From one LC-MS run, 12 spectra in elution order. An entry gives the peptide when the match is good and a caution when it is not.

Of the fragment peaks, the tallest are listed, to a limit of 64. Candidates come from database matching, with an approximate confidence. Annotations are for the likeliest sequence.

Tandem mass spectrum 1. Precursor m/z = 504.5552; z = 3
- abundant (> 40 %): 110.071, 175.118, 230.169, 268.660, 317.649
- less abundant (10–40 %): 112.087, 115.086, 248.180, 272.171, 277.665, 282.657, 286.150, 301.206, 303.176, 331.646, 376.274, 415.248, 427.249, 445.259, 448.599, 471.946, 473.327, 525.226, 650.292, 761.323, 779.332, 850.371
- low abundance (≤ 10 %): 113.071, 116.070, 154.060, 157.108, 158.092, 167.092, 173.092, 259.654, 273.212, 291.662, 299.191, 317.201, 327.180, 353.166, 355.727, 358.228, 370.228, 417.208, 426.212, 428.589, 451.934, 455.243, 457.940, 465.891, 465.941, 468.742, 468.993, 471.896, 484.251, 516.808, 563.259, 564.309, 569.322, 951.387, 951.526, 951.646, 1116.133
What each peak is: immonium H 110.071, tag ion 230.169, y1 175.118, y7 850.371, b4++ 331.646, y5 650.292, b3-H3PO4 427.249, b4-H3PO4++ 282.657, y6 779.332, y2 303.176, immonium R-NH3 112.087, b3 525.226, y2-NH3 286.150, y6-H2O 761.323, y1-NH3 158.092, p-H3PO4+++ 471.896, b2-H3PO4 370.228, b7-H3PO4++ 426.212, y4 563.259, y1-H2O 157.108, b4-H3PO4 564.309
Likeliest peptide: [TMT6plex]-S[Phospho]AGHAESMEQR, secure
Elemental formula: C54[13C]4H96N18[15N]O24PS | Precursor error: -0.1 ppm | Bond coverage: 7 of 10 | Source protein: Uncharacterized protein (CHLRE_12g486700v5, A0A2K3D2E6) | Protein positions: 344-354 | Protein's organism: Chlamydomonas reinhardtii

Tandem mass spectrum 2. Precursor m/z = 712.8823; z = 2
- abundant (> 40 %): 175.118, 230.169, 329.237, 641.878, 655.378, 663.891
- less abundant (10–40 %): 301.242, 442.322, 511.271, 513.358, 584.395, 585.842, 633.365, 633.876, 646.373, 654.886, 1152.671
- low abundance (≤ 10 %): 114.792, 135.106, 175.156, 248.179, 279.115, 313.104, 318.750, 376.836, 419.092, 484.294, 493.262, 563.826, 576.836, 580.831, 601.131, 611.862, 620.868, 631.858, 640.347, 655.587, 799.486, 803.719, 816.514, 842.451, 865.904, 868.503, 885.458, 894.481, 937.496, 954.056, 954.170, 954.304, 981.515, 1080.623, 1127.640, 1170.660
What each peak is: p-H3PO4++ 663.891, y1 175.118, tag ion 230.169, b1 329.237, b2 442.322, a1 301.242, b3 513.358, b4 584.395, b10-H3PO4 1152.671, b10-H3PO4++ 576.836, b7 799.486, b8-H3PO4 868.503, y9-H3PO4 885.458
Likeliest peptide: [TMT6plex]-VLAAGGTS[Phospho]QRR, probable
Elemental formula: C53[13C]4H103N19[15N]O20P | Precursor error: +0.1 ppm | Bond coverage: 6 of 10 | Source protein: Uncharacterized protein (CHLRE_03g174800v5, A0A2K3DXC2) | Protein positions: 265-275 | Protein's organism: Chlamydomonas reinhardtii

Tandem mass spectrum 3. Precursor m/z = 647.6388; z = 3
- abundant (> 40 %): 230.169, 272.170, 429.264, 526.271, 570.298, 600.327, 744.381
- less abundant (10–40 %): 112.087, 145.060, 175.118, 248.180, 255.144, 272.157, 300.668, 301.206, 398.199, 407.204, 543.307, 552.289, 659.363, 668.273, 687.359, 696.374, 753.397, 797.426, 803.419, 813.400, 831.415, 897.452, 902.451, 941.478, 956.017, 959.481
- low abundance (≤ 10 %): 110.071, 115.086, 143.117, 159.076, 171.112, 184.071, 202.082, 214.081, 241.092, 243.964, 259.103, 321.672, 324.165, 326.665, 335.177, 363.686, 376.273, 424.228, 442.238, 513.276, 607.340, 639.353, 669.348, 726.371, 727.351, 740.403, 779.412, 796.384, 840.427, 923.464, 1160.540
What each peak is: y2 272.170, y6-H3PO4 570.298, tag ion 230.169, b6 744.381, b2 429.264, b4 600.327, y1 175.118, b7-H2O 813.400, b5 687.359, b3 543.307, b7 831.415, b1 301.206, b8 902.451, a7 803.419, y6 668.273, y9-H3PO4 797.426, immonium R-NH3 112.087, internal GS 145.060, y2-NH3 255.144, a5 659.363, b12 1160.540, internal GSG 202.082, y4-H3PO4 442.238, internal NGS 259.103, b5-H2O 669.348, b6-NH3 727.351, y8-H3PO4 740.403, internal GL 171.112, internal SA 159.076, internal GSG-H2O 184.071, y5-H3PO4 513.276, internal GL-CO 143.117, b6-H2O 726.371, internal NGS-H2O 241.092
Likeliest peptide: [TMT6plex]-AQNGSGSAGSGGLGATS[Phospho]PR, probable or [TMT6plex]-AQNGSGSAGSGGLGAT[Phospho]SPR, outside chance
Elemental formula: C71[13C]4H127N25[15N]O32P | Precursor error: -0.3 ppm | Bond coverage: 12 of 18 | Source protein: Uncharacterized protein (CHLRE_12g484900v5, A0A2K3D1R4) | Protein positions: 286-304 | Protein's organism: Chlamydomonas reinhardtii

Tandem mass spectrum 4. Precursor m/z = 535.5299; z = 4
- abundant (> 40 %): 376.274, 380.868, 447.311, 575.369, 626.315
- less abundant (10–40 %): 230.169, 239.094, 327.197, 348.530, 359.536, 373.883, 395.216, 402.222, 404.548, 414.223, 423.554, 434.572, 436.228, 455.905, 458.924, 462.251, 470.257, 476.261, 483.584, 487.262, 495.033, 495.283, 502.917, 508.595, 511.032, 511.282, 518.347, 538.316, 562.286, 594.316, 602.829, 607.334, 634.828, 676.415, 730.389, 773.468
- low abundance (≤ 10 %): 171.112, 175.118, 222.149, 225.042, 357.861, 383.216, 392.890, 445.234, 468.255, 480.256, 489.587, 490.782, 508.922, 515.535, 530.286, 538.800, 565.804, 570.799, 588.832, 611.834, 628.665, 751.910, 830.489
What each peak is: y2 447.311, y4 575.369, y1 376.274, y5 676.415, tag ion 230.169, y3 518.347, p-H3PO4++++ 511.032, y6 773.468, b10-H3PO4++ 634.828, b6-NH3++ 462.251, p-H3PO4++++ M+1 511.282, y7 830.489, b7+++ 357.861, b2++ 222.149, b8-H3PO4++ 570.799
Likeliest peptide: [TMT6plex]-GRPM[Oxidation]RPMS[Phospho]AGPTGAAK[TMT6plex], uncertain or [TMT6plex]-GRPMRPM[Oxidation]S[Phospho]AGPTGAAK[TMT6plex], uncertain
Source protein: Uncharacterized protein (CHLRE_09g389150v5, A0A2K3DDM6) | Protein positions: 416-431 | Protein's organism: Chlamydomonas reinhardtii

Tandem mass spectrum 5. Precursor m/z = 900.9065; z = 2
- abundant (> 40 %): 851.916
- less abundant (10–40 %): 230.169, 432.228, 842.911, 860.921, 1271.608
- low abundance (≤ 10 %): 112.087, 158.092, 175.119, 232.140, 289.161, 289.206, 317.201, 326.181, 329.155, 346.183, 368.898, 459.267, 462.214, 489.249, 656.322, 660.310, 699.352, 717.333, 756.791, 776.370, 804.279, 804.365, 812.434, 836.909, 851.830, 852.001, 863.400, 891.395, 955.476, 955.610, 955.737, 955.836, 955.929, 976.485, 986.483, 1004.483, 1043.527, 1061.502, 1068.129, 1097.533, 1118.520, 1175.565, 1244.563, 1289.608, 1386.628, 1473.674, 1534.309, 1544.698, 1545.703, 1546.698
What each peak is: p-H3PO4++ 851.916, y17-H3PO4 1271.608, b2 432.228, tag ion 230.169, b9 891.395, y5 459.267, y9-H3PO4 699.352, b10 1004.483, b8 804.365, y1 175.119, y4 346.183, b14-H3PO4 1244.563, immonium R-NH3 112.087, b12 1118.520, b1 317.201, y4-NH3 329.155, y1-NH3 158.092, a8 776.370, a10 976.485, b3 489.249, y10-H3PO4 812.434, b11 1061.502, a1 289.206, a9 863.400, b7 717.333, y18-H3PO4 1386.628, y2 232.140, y13-H3PO4 1043.527, b6 660.310, y3 289.161
Likeliest peptide: [TMT6plex]-SDGGGGGSSIGGGS[Phospho]IGGGR, secure
Elemental formula: C64[13C]4H115N23[15N]O31P | Precursor error: -1.0 ppm | Bond coverage: 15 of 18 | Source protein: Uncharacterized protein (CHLRE_05g236700v5, A0A2K3DSU5) | Protein positions: 172-190 | Protein's organism: Chlamydomonas reinhardtii

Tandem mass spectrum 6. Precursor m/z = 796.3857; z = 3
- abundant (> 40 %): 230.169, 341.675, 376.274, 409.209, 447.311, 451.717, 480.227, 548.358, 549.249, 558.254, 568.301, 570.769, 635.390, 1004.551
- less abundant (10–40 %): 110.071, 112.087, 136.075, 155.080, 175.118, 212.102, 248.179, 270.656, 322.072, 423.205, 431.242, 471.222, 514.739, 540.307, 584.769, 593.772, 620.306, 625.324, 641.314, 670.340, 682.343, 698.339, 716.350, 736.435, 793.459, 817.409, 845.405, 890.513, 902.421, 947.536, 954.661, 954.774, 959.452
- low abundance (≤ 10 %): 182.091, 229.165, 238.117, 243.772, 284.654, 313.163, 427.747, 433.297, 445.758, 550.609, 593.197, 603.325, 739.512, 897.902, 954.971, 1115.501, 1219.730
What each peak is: tag ion 230.169, b9++ 480.227, b6++ 341.675, y4 635.390, y1 376.274, y2 447.311, b11-H3PO4++ 558.254, y3 548.358, b8++ 451.717, y9 1004.551, b4 568.301, b12-H3PO4++ 593.772, immonium H 110.071, b9 959.452, b7++ 423.205, b6 682.343, a7 817.409, y7 890.513, internal GP 155.080, b7 845.405, a4 540.307, y6 793.459, y8 947.536, y5 736.435, b3 431.242, b5 625.324, b8 902.421, internal GGP 212.102, b9-H2O++ 471.222, immonium Y 136.075, b10-H2O++ 514.739, y7++ 445.758, b11-H3PO4 1115.501, b5++ 313.163, b4++ 284.654
Likeliest peptide: [TMT6plex]-GGSHGGYGGSS[Phospho]AVGGPGTSTAK[TMT6plex], uncertain or [TMT6plex]-GGSHGGYGGS[Phospho]SAVGGPGTSTAK[TMT6plex], uncertain
Source protein: Uncharacterized protein (CHLRE_11g475600v5, A0A2K3D8B9) | Protein positions: 1203-1224 | Protein's organism: Chlamydomonas reinhardtii

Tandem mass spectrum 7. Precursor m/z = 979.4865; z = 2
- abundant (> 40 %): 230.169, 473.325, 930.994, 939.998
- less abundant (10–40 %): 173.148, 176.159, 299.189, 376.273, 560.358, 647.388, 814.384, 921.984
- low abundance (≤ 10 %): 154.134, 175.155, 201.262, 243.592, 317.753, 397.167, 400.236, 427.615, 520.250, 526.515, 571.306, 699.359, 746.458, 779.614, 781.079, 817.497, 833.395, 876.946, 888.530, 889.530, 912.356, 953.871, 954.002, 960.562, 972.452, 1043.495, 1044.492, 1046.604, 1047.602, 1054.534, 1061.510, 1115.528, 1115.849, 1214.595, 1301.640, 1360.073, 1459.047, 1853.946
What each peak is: y2 473.325, tag ion 230.169, y3 560.358, y4 647.388, y1 376.273, b8-H3PO4 814.384, b1 397.167, y5 746.458, y6 817.497, y7 888.530, b5-H3PO4 571.306, b10-H3PO4 972.452, b11-H3PO4 1043.495, y9 1046.604, b7-H3PO4 699.359, b8 912.356, b2-H3PO4 400.236
Likeliest peptide: [TMT6plex]-S[Phospho]TGGGGADSAAAVSSPK[TMT6plex], secure
Elemental formula: C72[13C]8H135N20[15N]2O32P | Precursor error: +1.3 ppm | Bond coverage: 9 of 16 | Source protein: Uncharacterized protein (CHLRE_03g176600v5, A0A2K3DXH3) | Protein positions: 160-176 | Protein's organism: Chlamydomonas reinhardtii

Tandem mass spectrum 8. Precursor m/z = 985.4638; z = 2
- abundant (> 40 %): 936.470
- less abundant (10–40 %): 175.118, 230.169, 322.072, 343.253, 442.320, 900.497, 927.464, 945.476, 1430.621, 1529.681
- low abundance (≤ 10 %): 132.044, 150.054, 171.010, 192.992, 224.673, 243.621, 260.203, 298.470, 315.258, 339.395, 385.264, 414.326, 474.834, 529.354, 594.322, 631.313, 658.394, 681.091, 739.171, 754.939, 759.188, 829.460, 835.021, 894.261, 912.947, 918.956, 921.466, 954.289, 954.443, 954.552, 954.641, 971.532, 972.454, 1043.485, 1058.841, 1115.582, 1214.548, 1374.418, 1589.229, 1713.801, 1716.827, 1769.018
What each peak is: p-H3PO4++ 936.470, tag ion 230.169, b1 343.253, y17-H3PO4 1430.621, y1 175.118, b2 442.320, b7 900.497, y18-H3PO4 1529.681, a1 315.258, b8 971.532, y15-H3PO4 1214.548, y7 631.313, b4 658.394, b10 1115.582, b3 529.354, a2 414.326, b6 829.460, y12-H3PO4 972.454, y13-H3PO4 1043.485
Likeliest peptide: [TMT6plex]-LVSEGNAAGSGS[Phospho]GPGSASR, probable or [TMT6plex]-LVSEGNAAGS[Phospho]GSGPGSASR, outside chance
Elemental formula: C73[13C]4H130N24[15N]O33P | Precursor error: +1.3 ppm | Bond coverage: 10 of 18 | Source protein: Protein kinase domain-containing protein (CHLRE_04g230438v5, A0A2K3DUY8) | Protein positions: 612-630 | Protein's organism: Chlamydomonas reinhardtii

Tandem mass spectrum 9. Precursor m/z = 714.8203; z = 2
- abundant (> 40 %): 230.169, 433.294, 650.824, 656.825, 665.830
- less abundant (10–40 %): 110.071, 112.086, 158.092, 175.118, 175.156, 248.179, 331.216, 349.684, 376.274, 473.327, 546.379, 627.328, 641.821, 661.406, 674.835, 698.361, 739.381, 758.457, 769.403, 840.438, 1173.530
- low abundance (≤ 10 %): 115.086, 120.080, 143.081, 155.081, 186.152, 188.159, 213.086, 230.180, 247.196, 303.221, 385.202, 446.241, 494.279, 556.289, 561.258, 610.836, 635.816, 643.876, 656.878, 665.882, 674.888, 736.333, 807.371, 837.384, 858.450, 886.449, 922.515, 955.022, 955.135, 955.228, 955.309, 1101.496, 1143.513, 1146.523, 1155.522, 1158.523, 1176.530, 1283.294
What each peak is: p-H3PO4++ 665.830, tag ion 230.169, y1 175.118, y1-NH3 158.092, b5 739.381, immonium R-NH3 112.086, b1 331.216, b6 886.449, b2 494.279, immonium F 120.080, a1 303.221, y8-H3PO4 736.333, a6 858.450, y9-H3PO4 837.384
Likeliest peptide: [TMT6plex]-TYTGSFSS[Phospho]GGR, uncertain or [TMT6plex]-TYTGSFS[Phospho]SGGR, uncertain
Source protein: TmcB/TmcC TPR repeats domain-containing protein (CHLRE_01g003950v5, A0A2K3E4X2) | Protein positions: 2081-2091 | Protein's organism: Chlamydomonas reinhardtii

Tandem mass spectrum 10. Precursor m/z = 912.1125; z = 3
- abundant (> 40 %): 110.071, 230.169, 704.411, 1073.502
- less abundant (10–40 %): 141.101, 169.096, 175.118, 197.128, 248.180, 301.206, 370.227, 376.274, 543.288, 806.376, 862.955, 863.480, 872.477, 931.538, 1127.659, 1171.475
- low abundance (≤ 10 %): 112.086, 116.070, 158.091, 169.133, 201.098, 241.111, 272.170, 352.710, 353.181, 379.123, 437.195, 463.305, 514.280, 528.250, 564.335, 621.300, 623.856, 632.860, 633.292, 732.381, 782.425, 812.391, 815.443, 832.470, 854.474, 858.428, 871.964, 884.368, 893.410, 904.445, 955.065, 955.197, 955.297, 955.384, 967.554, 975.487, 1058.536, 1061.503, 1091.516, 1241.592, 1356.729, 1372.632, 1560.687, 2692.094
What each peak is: y5 704.411, immonium H 110.071, b11-H3PO4 1073.502, tag ion 230.169, y9 1127.659, b2-H3PO4 370.227, internal PA-CO 141.101, y1 376.274, y7 931.538, internal PA 169.096, b1 301.206, b11 1171.475, internal PV 197.128, y13++ 782.425, y6-NH3 815.443, y2 463.305, y6 832.470, y10-H2O++ 623.856, y5++ 352.710, b14-H3PO4 1372.632, internal PAMH 437.195, b8 884.368, y10++ 632.860, b13-H3PO4 1241.592, y9++ 564.335, b4-H3PO4 514.280, internal PV-CO 169.133
Likeliest peptide: [TMT6plex]-AS[Phospho]GSGSGAATDPAMHPVVQPGSSK[TMT6plex], favoured or [TMT6plex]-ASGS[Phospho]GSGAATDPAMHPVVQPGSSK[TMT6plex], outside chance
Source protein: Protein kinase domain-containing protein (CHLRE_14g626466v5, A0A2K3CYC2) | Protein positions: 827-850 | Protein's organism: Chlamydomonas reinhardtii

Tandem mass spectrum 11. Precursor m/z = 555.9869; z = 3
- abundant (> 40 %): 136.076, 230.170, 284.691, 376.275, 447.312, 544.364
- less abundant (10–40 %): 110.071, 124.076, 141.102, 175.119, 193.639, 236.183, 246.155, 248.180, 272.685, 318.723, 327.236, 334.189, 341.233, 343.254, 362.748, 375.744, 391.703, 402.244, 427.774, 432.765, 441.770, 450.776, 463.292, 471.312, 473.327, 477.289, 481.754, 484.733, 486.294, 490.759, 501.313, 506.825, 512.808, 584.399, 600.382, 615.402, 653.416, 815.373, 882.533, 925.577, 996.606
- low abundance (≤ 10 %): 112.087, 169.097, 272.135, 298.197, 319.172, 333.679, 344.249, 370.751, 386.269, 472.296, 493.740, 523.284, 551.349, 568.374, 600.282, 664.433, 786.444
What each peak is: y3 544.364, tag ion 230.170, y1 376.275, b3-H3PO4++ 284.691, y2 447.312, b6-H3PO4++ 441.770, b7-H3PO4++ 477.289, y3++ 272.685, internal AP-CO 141.102, y4 615.402, b1++ 193.639, b6-H2O++ 481.754, b4-H3PO4++ 341.233, b6-H3PO4 882.533, b8-H3PO4++ 512.808, b6++ 490.759, b1 386.269, immonium R-NH3 112.087, b3++ 333.679, b3-H3PO4 568.374, internal AP 169.097
Likeliest peptide: [TMT6plex]-RLS[Phospho]ISNAAPAK[TMT6plex], secure
Elemental formula: C64[13C]8H127N18[15N]2O22P | Precursor error: +0.5 ppm | Bond coverage: 7 of 10 | Source protein: F5/8 type C domain-containing protein (CHLRE_17g700700v5, A0A2K3CNX6) | Protein positions: 2314-2324 | Protein's organism: Chlamydomonas reinhardtii

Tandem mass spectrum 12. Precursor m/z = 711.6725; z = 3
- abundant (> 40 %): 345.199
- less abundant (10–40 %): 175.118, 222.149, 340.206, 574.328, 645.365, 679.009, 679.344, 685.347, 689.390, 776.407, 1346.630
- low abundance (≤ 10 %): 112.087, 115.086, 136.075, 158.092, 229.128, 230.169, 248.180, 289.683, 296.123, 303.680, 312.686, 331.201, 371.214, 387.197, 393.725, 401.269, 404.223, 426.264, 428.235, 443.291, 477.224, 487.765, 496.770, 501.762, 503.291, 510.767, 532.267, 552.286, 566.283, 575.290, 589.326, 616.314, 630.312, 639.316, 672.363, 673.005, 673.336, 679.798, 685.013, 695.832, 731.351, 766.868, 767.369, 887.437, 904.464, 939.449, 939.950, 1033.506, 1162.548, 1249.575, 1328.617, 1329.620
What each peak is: b4-H3PO4++ 345.199, b2++ 222.149, y13 1346.630, y7 645.365, y1 175.118, b4-H3PO4 689.390, p-H3PO4+++ 679.009, y6 574.328, y8 776.407, y9 904.464, y4 404.223, b9-H3PO4++ 630.312, y10 1033.506, y5 503.291, b8-H3PO4++ 566.283, b11-H3PO4++ 731.351, b10-H3PO4++ 695.832, b12-H3PO4++ M+1 767.369, y1-NH3 158.092, b7-H3PO4++ 501.762, b12-H3PO4++ 766.868, y2-NH3 229.128, tag ion 230.169, y11 1162.548, y9-NH3 887.437, immonium Y 136.075, b3++ 303.680, b5-H3PO4++ 393.725, b2-NH3 426.264, y13-H2O M+1 1329.620, y13-H2O 1328.617, y12 1249.575, b3-NH3 589.326, b2 443.291, y4-NH3 387.197, immonium R-NH3 112.087, b6-H2O++ 477.224
Likeliest peptide: [TMT6plex]-GRYT[Phospho]PSEEQMAAVSAAR, secure
Elemental formula: C83[13C]4H143N25[15N]O32PS | Precursor error: +1.5 ppm | Bond coverage: 13 of 16 | Source protein: Centrosomal protein of 104 kDa (CHLRE_10g431150v5, A0A2K3D9W0) | Protein positions: 403-419 | Protein's organism: Chlamydomonas reinhardtii

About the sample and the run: The sample originates from Chlamydomonas reinhardtii. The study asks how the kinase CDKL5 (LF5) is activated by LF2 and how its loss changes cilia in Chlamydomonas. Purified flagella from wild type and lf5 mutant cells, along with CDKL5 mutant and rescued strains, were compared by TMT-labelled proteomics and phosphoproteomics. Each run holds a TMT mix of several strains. The peptides come from proteins digested with trypsin. The fragments were produced by HCD.